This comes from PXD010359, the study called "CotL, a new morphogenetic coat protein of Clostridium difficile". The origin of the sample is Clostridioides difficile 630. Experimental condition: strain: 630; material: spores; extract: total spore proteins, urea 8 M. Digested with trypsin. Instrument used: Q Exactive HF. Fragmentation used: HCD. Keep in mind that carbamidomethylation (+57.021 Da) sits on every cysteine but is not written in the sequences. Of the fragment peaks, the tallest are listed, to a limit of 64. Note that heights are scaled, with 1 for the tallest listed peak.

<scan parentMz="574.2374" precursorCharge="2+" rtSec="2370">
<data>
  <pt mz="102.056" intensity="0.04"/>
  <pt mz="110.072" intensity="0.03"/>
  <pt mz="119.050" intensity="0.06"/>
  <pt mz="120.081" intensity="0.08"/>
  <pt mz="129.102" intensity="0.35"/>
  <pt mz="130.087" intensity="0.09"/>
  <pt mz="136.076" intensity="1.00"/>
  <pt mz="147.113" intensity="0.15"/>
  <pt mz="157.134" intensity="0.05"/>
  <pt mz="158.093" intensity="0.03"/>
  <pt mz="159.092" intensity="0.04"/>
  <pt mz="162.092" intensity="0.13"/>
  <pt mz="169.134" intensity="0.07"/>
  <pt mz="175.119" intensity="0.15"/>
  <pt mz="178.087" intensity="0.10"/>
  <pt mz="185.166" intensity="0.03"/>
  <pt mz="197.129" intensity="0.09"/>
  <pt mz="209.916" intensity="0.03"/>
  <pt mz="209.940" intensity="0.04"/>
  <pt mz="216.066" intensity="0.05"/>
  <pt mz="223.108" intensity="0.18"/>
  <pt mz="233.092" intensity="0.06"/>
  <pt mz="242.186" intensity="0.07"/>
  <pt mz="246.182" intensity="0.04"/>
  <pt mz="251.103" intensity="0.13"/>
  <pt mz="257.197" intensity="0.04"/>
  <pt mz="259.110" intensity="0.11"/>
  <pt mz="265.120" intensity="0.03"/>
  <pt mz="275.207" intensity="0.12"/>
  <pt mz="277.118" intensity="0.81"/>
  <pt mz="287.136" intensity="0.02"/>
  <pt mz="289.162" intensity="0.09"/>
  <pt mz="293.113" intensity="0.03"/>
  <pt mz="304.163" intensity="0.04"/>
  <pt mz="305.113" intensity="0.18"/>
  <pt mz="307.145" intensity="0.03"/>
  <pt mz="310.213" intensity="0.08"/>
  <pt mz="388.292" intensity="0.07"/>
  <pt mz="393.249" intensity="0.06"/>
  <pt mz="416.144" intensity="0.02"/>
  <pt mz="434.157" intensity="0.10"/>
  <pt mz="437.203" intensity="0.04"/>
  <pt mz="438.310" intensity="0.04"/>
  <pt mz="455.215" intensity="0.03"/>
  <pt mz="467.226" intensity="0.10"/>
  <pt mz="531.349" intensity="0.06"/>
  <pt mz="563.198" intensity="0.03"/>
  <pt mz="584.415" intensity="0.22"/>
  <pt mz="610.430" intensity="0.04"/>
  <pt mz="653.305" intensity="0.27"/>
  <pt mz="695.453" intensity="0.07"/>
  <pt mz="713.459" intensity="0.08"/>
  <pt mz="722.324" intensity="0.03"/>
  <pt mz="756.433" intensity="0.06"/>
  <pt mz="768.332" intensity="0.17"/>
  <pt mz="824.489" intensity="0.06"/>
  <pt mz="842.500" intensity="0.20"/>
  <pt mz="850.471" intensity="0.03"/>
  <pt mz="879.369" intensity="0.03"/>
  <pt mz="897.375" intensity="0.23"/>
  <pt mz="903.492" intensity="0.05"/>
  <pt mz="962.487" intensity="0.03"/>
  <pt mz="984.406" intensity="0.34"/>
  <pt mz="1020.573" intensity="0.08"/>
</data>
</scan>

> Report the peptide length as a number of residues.
It has 8 residues.

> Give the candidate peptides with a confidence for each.
YSEDWYER (0.99)

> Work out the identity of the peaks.
E immonium 102.056 | Y immonium 136.076 | y1-NH3 158.093 | W immonium 159.092 | y1 175.119 | a2 223.108 | b2-H2O 233.092 | b2 251.103 | y2-NH3 287.136 | y2 304.163 | y3 467.226 | y4 653.305 | y5 768.332 | y6-H2O 879.369 | y6 897.375 | y7 984.406